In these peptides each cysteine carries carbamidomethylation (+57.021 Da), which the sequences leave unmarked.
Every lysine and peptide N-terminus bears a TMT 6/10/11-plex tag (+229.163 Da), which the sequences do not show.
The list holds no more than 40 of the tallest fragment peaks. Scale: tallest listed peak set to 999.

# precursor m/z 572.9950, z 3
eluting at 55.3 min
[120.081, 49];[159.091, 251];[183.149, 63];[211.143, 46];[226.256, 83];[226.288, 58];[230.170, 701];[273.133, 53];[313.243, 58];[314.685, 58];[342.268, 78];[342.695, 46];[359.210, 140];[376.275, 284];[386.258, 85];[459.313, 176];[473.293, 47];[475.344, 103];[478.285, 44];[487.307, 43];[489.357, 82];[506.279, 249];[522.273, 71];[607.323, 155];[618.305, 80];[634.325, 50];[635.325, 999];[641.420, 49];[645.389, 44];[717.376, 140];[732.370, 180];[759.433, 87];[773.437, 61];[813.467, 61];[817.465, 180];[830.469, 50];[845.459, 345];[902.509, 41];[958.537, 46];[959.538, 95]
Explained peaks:
immonium F: 120.081
immonium W: 159.091
int. PL-CO: 183.149
int. PL: 211.143
intact tag: 230.170
b1: 359.210
y1: 376.275
y2: 475.344
a2: 478.285
b2: 506.279
a3: 607.323
b3: 635.325
b4: 732.370
a5: 817.465
b5: 845.459
Peptide: EFEPLPNWVK - 99%
Modified residues: only the fixed ones
Theoretical neutral mass: 1715.9652 Da
Precursor error: -1.2 ppm
Intensity explained: 68%
Cleavages seen: 7 of 9
Taxon: Homo sapiens
Order taken from the database: P6-W8

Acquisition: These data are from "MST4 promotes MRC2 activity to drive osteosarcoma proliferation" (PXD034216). Sample source (organism): Homo sapiens. Conditions of this sample: strain: SaOS-2; material: osteosarcoma cells; tmt mix: MST4 overexpression and empty vector control, three replicates each. The protease used was trypsin. Fragment spectra were generated by HCD and measured on Orbitrap Fusion.